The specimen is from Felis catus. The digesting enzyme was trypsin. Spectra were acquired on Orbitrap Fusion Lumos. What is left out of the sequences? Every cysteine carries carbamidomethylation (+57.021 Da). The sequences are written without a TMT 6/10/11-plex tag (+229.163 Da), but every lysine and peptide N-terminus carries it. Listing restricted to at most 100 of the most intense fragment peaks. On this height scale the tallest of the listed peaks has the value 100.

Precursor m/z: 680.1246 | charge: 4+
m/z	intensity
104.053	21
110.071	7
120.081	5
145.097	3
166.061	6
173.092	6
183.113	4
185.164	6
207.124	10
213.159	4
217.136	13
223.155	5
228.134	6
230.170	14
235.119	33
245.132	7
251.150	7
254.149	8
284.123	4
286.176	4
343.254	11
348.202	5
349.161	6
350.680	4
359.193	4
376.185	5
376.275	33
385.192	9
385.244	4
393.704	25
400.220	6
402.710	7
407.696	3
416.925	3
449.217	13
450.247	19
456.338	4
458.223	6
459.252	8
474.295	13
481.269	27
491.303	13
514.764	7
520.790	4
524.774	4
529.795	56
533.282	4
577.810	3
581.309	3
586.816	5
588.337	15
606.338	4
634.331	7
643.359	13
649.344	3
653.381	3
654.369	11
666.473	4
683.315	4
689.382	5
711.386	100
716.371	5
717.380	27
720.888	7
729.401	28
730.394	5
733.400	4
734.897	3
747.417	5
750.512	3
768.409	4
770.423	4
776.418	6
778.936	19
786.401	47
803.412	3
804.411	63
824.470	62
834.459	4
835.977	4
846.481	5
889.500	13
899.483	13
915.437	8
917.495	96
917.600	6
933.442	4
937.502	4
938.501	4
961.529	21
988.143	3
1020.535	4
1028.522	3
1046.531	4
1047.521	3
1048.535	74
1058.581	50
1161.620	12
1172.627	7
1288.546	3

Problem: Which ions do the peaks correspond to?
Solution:
376.275 → y1
491.303 → y2
654.369 → y3
711.386 → y4
824.470 → y5
961.529 → y6
481.269 → y6++
1058.581 → y7
529.795 → y7++
1172.627 → y8
586.816 → y8++
643.359 → y9++
729.401 → y11++
778.936 → y12++
343.254 → b1
474.295 → b2
588.337 → b3
717.380 → b4
804.411 → b5
917.495 → b6
1048.535 → b7
1161.620 → b8
520.790 → y7-H2O++
577.810 → y8-H2O++
720.888 → y11-NH3++
770.423 → y12-NH3++
786.401 → b5-H2O
899.483 → b6-H2O
938.501 → b15-H2O++
689.382 → a4
776.418 → a5
889.500 → a6
1020.535 → a7
145.097 → internal TA-CO
173.092 → internal TA
185.164 → internal LV-CO
207.124 → internal PH-CO
213.159 → internal LV
217.136 → internal LM-CO
223.155 → internal HI-CO
228.134 → internal LN
235.119 → internal PH
245.132 → internal LM
251.150 → internal HI
286.176 → internal TAL
348.202 → internal PHI
349.161 → internal NPH
385.244 → internal LVTA
400.220 → internal TALN
683.315 → internal PHIGYD
104.053 → immonium M
110.071 → immonium H
230.170 → cleaved tag

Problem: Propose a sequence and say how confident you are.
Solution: LMNESLMLVTALNPHIGYDK
Assignment confidence: 99%

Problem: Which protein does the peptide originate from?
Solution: Fumarate hydratase, mitochondrial (FH, A0ABI7WHS5), residues 470 to 489.

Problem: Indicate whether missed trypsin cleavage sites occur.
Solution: Zero missed sites.

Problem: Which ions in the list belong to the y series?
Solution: y1, y2, y3, y4, y5, y6, y7, y8, y9, y11 and y12.